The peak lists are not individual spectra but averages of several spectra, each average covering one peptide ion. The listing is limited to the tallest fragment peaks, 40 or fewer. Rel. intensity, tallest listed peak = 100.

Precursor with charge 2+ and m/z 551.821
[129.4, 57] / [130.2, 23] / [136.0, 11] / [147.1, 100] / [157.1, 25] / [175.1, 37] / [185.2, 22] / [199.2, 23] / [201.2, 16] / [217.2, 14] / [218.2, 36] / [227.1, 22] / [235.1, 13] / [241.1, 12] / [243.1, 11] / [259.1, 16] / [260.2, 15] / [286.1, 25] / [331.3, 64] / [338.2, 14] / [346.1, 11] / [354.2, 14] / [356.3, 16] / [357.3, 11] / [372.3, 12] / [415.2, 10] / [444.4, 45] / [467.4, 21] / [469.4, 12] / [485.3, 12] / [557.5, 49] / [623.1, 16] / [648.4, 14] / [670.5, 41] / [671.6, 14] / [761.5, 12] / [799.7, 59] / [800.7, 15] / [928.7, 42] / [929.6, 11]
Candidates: {"SSEELLILAK": "high"}
Molecular formula: C49H87N11O17 | Calculated mass: 1101.6281 Da | Intensity explained: 59% | Bond coverage: 7 of 9 | Order not fixed by the main ion series: A9-K10
Peaks accounted for: 147.1 (a2 or y1); 157.1 (b2-H2O); 175.1 (b2); 201.2 (y2-NH3); 218.2 (y2); 286.1 (b3-H2O); 331.3 (y3); 415.2 (b4-H2O); 444.4 (y4); 557.5 (y5); 670.5 (y6); 671.6 (y6 isotope); 799.7 (y7); 800.7 (y7 isotope); 928.7 (y8); 929.6 (y8 isotope)

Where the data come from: In terms of species, the sample is from Zea mays. Peptides were fragmented with HCD. MS2 resolution: low (0.5 m/z tolerance).